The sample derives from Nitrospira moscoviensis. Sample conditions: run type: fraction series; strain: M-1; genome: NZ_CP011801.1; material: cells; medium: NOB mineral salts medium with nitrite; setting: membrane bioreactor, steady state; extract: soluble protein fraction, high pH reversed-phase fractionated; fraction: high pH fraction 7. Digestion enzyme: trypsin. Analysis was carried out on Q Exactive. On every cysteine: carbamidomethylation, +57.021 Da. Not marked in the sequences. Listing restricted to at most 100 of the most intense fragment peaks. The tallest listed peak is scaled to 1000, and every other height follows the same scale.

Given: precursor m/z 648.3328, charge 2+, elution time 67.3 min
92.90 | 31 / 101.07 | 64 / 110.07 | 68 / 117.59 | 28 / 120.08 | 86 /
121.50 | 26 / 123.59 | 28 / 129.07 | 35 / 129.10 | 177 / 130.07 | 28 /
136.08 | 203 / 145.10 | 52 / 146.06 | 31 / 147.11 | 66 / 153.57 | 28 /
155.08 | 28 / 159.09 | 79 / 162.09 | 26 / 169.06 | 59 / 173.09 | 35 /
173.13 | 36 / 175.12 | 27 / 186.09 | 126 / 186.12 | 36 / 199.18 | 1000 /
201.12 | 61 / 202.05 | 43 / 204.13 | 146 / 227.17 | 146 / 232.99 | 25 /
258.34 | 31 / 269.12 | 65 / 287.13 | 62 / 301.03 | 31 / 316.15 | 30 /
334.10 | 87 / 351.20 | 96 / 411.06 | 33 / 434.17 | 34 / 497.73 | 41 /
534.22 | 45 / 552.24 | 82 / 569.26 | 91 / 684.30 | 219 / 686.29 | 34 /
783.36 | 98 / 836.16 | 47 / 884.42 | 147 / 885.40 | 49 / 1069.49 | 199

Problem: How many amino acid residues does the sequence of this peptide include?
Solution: The peptide is 11 residues long.

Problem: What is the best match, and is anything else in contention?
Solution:
1) LIGQTVDW[+31.9898]FGK (probable, 90%)

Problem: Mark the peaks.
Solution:
147.11	y1
204.13	y2
351.20	y3
569.26	y4
684.30	y5
783.36	y6
884.42	y7
1069.49	y9
227.17	b2
129.10	y1-H2O
186.12	y2-H2O
552.24	y4-NH3
497.73	y8-H2O 2+
199.18	a2
173.13	internal TV-CO
186.09	internal GQ
201.12	internal TV
269.12	internal GQT-H2O
287.13	internal GQT
316.15	internal TVD
334.10	internal DW[+31.9898]
101.07	immonium Q
120.08	immonium F
159.09	immonium W

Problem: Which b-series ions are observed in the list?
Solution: b2.

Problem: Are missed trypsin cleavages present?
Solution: There are none.

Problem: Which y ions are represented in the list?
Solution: y1, y2, y3, y4, y5, y6, y7 and y9.

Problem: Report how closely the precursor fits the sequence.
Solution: The mass error is -3.6 ppm, as the calculated m/z is 648.3352.